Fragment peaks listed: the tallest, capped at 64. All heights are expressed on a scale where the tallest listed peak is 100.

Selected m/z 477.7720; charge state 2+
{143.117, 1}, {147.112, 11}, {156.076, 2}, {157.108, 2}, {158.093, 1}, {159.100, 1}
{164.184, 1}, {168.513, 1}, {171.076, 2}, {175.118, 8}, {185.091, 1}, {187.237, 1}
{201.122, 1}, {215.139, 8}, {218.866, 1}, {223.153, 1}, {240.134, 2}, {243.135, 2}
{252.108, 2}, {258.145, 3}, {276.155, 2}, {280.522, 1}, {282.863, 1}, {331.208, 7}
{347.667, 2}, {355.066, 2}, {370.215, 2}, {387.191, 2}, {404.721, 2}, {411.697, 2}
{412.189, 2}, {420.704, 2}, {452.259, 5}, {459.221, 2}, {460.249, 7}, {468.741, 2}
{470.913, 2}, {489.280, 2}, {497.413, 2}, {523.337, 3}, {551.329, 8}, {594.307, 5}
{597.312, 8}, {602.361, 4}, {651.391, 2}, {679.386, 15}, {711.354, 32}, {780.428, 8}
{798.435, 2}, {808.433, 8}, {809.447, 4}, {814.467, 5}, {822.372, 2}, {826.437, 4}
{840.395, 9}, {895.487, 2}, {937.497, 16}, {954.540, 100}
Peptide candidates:
#1 RPPTVQEK 99%
PTMs: none
Elemental formula: C41H71N13O13
Theoretical neutral mass: 953.5294 Da
Precursor error: +0.0 ppm
Explained intensity: 51%
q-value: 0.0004
Protein: Envoplakin (EVPL, Q92817)
Location: 1452-1459
Protein's organism: Homo sapiens
Identified fragments:
mz,ion
147.112,y1
243.135,y4-H2O++
258.145,y2-H2O
276.155,y2
387.191,y3-NH3
404.721,b7++
452.259,b4
523.337,a5
551.329,b5
651.391,a6
679.386,b6
780.428,y7-H2O
798.435,y7
808.433,b7
954.540,parent

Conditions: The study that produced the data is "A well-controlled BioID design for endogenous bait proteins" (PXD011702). Sample origin: Homo sapiens. The study develops a BioID proximity-labelling design for endogenous p53 in which a T2A-BirA* module is knocked into the TP53 locus and a base editor converts T2A cleavage into a p53-BirA* fusion, giving isogenic control and bait populations. Endogenous-design samples are compared with forced overexpression of p53-BirA* and parental controls by label-free quantification after doxorubicin treatment, in biological triplicate. Sample details: strain: HCT116; material: cells; treatment: doxorubicin and biotin; dose: doxorubicin 1 µM; biotin 50 µM; time: 24 h; medium: McCoy's 5A with dialyzed FBS; extract: streptavidin enrichment of biotinylated proteins. Proteolysis: trypsin. The data come from Q Exactive. Fragments with a clear isotope pattern were recalculated as singly charged ions.